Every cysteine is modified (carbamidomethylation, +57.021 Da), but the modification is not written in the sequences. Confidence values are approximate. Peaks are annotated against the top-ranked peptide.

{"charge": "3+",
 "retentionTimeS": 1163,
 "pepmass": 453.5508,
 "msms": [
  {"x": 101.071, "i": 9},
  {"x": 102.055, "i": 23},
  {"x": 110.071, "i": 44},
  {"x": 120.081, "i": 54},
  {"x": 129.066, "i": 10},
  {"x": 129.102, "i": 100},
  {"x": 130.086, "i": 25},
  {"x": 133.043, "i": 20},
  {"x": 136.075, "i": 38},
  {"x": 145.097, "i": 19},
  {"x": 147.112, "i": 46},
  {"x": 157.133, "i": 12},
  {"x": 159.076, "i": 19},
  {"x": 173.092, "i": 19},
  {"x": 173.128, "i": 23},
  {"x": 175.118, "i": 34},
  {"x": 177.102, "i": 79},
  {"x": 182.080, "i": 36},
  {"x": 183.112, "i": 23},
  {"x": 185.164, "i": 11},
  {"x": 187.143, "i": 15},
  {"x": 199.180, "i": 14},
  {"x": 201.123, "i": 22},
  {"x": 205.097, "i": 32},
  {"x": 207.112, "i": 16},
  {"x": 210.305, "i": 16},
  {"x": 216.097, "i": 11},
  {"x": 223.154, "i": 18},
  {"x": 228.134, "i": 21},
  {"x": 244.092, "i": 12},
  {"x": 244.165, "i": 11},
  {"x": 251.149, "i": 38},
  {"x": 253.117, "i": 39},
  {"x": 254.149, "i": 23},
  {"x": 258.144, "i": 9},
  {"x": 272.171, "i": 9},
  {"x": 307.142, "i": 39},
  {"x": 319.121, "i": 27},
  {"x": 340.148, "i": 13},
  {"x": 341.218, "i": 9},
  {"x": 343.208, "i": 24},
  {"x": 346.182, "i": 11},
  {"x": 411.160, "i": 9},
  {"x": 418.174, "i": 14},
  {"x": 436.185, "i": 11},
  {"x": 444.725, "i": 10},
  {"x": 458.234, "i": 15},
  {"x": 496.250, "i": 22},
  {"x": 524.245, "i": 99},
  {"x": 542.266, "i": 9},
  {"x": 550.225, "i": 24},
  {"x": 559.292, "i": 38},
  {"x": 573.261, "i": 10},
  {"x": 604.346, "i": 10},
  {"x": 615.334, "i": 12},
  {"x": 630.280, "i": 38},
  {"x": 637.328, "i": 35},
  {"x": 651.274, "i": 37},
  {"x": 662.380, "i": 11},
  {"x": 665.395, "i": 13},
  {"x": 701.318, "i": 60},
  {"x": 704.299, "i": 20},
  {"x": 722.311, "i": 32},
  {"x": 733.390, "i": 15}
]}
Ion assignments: 147.112 [y1], 307.142 [y2], 436.185 [y3], 550.225 [y4], 651.274 [y5], 722.311 [y6], 251.149 [b2], 524.245 [b5], 637.328 [b6], 129.102 [y1-H2O], 130.086 [y1-NH3], 418.174 [y3-H2O], 704.299 [y6-H2O], 223.154 [a2], 496.250 [a5], 102.055 [imm E], 110.071 [imm H], 133.043 [imm C(cam)]
Sequence: HLSDALATNECK [99%]
Mods: only the fixed ones
Theoretical neutral mass: 1357.6296 Da
Intensity explained: 40%
Precursor neutral mass: 1357.631 Da
Order taken from the database: H1-L2, S3-A5

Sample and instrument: Species sampled: Actinia fragacea. Sample details: material: nematocysts; extract: SDT buffer protein extract, trypsin digest. The enzyme used for digestion was trypsin. Spectrometer: Q Exactive HF.